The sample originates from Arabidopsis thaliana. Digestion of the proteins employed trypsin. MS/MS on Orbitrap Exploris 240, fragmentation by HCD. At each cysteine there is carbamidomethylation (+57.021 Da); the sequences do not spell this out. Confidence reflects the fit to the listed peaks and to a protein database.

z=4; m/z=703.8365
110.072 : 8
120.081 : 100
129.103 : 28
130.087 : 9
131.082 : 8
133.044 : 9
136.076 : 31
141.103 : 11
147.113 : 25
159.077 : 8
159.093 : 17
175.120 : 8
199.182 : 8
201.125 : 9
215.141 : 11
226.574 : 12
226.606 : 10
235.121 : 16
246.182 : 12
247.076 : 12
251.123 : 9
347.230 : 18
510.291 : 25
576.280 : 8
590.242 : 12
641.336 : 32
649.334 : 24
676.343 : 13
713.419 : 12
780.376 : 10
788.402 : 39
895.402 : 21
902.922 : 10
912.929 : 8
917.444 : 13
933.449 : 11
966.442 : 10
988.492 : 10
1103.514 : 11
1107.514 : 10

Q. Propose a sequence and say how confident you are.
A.
#1 MDPHSLVDLTEDKEVDAEFMYTVK - 99%

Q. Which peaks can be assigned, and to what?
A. 120.081 -> imm. F; 788.402 -> y(6); 641.336 -> y(5); 136.076 -> imm. Y; 129.103 -> y(1)-H2O; 510.291 -> y(4); 147.113 -> y(1); 649.334 -> PHSLVD internal; 895.402 -> b(8); 347.230 -> y(3); 235.121 -> PH internal; 917.444 -> y(7); 247.076 -> b(2); 246.182 -> y(2); 1103.514 -> y(9); 215.141 -> LT internal; 902.922 -> y(15) 2+; 780.376 -> b(7); 988.492 -> y(8); 201.125 -> SL internal; 130.087 -> y(1)-NH3; 110.072 -> imm. H; 912.929 -> b(16) 2+